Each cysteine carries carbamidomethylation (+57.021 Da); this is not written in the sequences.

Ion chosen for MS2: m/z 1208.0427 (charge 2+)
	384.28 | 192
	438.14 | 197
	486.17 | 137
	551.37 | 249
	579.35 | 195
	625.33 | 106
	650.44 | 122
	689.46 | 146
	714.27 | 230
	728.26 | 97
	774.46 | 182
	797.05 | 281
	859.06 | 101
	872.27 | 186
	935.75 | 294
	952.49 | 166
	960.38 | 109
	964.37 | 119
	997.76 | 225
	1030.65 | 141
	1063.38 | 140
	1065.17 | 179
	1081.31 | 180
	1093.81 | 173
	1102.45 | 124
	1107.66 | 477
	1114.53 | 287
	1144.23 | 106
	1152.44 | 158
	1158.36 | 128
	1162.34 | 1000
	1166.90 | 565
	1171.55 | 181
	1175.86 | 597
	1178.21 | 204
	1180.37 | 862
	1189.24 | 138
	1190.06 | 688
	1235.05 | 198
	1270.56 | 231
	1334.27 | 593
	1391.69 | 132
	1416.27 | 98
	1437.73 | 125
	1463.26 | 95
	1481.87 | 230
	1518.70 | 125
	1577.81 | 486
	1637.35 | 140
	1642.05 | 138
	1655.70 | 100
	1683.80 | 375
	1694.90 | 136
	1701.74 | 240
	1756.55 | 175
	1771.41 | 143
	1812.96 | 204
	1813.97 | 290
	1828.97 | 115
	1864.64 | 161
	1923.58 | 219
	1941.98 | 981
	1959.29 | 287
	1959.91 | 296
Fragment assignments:
438.14  y4
551.37  y5
714.27  y6
774.46  b9
960.38  y8
1063.38  b11-H2O
1081.31  b11
1107.66  y9
1180.37  b12
1437.73  b15-H2O
1481.87  y13
1683.80  b17-H2O
1701.74  b17
1813.97  y16
1864.64  b18
1941.98  y18
1959.91  b19-H2O
First choice: AVDSTGAGDCFVGAM(ox)VFYLSM(ox)GK
Confidence: high, 99%
Matched intensity: 33%
Cleavages seen: 11 of 22
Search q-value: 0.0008
Protein match: Ribokinase (Tb11.03.0090, Q387E8)
Residues: 270-292
Neutral mass: 2414.071 Da

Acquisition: Sample origin: Trypanosoma brucei. Protease used: trypsin. Data were collected with CID fragmentation on LTQ Orbitrap. Fragment masses are of low resolution, good to about 0.5 m/z.